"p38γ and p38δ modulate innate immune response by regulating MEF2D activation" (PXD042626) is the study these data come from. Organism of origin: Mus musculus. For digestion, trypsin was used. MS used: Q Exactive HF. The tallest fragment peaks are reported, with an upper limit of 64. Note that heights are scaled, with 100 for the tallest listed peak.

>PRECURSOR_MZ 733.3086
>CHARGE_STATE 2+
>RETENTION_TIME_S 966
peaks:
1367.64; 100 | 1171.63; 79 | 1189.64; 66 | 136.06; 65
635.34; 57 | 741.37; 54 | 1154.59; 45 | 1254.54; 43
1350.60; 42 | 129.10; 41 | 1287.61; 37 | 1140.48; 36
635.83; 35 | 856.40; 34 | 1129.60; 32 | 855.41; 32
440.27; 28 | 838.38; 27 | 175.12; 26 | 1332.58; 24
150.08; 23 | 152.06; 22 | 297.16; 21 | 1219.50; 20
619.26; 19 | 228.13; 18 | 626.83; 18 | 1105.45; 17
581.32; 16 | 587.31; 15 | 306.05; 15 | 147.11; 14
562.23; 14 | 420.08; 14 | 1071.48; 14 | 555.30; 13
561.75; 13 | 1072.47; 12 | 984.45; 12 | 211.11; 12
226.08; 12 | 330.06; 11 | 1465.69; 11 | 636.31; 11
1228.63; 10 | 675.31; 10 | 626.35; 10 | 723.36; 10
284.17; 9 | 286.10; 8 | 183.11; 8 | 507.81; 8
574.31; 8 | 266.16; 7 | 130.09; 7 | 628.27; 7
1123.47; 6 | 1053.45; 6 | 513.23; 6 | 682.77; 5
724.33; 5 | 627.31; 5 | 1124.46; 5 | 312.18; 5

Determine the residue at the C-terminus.
Residue: lysine (K).

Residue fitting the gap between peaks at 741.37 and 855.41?
The step is 114.04; asparagine (N) has residue mass 114.04 and matches it.

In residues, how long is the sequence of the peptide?
It contains 12 residues.

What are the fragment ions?
147.11: y1 | 284.17: y2 | 440.27: y3 | 555.30: y4 | 741.37: y6 | 855.41: y7 | 984.45: y8 | 1071.48: y9 | 228.13: b2 | 129.10: y1-18 | 130.09: y1-17 | 266.16: y2-18 | 723.36: y6-18 | 724.33: y6-17 | 838.38: y7-17 | 1254.54: y11-98 | 211.11: b2-17 | 297.16: b3-98 | 513.23: b5-98

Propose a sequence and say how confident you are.
LNS(ph)SENGEDRHK (0.95)

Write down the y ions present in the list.
y1, y2, y3, y4, y6, y7, y8 and y9.

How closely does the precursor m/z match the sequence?
We calculate m/z 733.3070, so the error is +2.2 ppm.